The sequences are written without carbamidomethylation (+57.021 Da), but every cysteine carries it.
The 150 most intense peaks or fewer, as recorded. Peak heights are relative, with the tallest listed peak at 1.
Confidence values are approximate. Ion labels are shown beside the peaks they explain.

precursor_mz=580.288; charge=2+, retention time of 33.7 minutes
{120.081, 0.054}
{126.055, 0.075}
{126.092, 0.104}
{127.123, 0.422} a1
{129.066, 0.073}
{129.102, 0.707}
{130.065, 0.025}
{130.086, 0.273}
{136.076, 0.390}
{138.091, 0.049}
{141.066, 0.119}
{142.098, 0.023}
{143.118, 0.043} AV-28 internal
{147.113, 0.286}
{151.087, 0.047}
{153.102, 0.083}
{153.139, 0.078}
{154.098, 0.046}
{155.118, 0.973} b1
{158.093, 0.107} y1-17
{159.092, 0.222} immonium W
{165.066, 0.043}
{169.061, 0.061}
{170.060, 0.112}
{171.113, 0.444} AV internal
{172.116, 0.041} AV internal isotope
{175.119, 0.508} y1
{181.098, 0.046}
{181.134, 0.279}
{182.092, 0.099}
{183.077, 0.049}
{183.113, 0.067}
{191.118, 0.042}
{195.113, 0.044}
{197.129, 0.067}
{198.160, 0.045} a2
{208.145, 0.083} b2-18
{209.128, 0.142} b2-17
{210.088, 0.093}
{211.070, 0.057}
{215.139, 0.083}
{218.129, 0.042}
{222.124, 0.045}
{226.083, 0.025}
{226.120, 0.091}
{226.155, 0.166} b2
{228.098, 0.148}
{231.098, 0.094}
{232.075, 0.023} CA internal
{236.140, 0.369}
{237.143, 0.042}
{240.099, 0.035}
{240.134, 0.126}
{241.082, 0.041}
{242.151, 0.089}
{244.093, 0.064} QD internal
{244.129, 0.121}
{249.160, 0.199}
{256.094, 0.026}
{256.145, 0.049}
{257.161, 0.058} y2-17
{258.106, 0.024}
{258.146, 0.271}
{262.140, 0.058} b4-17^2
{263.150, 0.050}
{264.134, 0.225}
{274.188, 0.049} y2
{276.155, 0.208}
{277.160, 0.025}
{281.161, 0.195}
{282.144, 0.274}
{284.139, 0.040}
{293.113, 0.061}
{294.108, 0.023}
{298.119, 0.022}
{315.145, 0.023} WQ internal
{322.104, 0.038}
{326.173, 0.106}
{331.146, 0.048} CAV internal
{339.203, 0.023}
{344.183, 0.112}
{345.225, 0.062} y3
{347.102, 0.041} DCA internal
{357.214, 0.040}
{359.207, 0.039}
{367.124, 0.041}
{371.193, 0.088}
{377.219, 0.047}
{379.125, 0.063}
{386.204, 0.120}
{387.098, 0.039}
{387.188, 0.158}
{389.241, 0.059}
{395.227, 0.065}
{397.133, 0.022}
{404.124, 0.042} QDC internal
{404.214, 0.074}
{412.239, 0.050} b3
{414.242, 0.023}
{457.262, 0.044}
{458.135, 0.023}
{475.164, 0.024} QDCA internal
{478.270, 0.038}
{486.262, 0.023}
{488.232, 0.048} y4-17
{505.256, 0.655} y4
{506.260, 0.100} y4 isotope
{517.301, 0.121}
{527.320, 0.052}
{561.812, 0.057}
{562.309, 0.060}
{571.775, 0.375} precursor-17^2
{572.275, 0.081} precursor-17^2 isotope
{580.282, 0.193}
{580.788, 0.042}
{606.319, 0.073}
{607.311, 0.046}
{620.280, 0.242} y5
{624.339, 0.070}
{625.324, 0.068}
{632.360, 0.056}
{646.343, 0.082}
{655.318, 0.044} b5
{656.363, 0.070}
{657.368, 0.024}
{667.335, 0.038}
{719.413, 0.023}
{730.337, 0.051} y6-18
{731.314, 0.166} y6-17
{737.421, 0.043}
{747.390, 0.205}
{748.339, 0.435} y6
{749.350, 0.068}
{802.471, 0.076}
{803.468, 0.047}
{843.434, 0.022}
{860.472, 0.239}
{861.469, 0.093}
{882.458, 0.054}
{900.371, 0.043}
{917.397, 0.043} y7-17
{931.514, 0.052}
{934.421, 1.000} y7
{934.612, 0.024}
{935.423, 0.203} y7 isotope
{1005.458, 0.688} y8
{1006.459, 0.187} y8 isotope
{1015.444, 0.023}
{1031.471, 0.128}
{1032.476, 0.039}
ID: (+26)-KAWQDCAVR
Posterior probability: 90%
Competing matches: nothing close
Modifications: an acetaldehyde adduct on the N-terminus; Theoretical neutral mass: 1158.5604 Da; Matched intensity: 45%; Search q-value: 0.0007; Precursor neutral mass: 1158.561 Da

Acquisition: Enzyme: trypsin. MS2 spectra: HCD, acquired on Q Exactive.